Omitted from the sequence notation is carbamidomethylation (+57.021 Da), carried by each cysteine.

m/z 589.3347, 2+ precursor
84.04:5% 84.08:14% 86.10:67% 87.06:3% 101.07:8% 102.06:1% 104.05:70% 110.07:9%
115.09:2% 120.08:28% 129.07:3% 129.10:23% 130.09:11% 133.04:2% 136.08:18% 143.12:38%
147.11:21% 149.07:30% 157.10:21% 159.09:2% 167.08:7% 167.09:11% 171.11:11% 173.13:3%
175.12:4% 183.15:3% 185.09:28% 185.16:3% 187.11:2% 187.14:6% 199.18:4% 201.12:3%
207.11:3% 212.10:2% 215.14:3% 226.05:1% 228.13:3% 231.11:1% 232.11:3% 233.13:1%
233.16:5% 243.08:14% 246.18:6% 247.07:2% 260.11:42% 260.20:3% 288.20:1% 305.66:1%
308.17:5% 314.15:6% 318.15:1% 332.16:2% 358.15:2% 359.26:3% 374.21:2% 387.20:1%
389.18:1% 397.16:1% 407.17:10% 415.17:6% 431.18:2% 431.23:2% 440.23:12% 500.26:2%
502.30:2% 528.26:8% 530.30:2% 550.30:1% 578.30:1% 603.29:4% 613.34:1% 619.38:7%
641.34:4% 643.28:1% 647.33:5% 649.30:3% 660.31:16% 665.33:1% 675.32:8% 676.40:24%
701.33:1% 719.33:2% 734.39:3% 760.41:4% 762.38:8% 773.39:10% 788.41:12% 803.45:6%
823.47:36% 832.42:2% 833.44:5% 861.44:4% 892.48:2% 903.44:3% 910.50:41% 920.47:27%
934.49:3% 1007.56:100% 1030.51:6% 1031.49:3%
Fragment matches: y1 +K 147.11; y2 +V 246.18; y3 +L 359.26; y5 +PY 619.38; y6 +G 676.40; y7 +F 823.47; y8 +S 910.50; y9 +P 1007.56; b2 +GL 171.11; y1-H2O 129.10; y1-NH3 130.09; y8-H2O 892.48; a2 143.12; int(PS-CO) 157.10; int(PS-H2O) 167.08; int(PS) 185.09; int(PSF-H2O) 314.15; int(GPY) 318.15; int(PSF) 332.16; int(PYL) 374.21; int(GPYL) 431.23; int(PSFGPY) 649.30; imm. K-NH3 84.08; imm. L/I 86.10; imm. F 120.08; imm. Y 136.08
Putative peptide: GLPSFGPYLVK (prob. 99%)
Monoisotopic mass: 1176.6543 Da
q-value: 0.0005
Protein match: Dihydropyrimidine dehydrogenase [NADP(+)] (NEMVEDRAFT_v1g190441, A7SJG5)
Protein positions: 875-885
Measured neutral mass: 1176.655 Da
Order not shown by the fragments: G1-L2, P7-Y8

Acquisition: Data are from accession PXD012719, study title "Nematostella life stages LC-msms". The specimen is from Nematostella vectensis. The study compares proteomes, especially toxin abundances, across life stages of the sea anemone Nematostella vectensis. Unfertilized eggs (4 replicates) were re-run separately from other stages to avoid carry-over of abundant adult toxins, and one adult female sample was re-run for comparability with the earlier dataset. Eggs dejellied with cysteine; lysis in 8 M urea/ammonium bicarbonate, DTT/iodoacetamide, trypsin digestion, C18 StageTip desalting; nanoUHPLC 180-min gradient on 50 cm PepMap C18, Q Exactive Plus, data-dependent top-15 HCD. Digestion: trypsin. Fragment m/z values are singly charged equivalents where a charge could be assigned, and as recorded otherwise.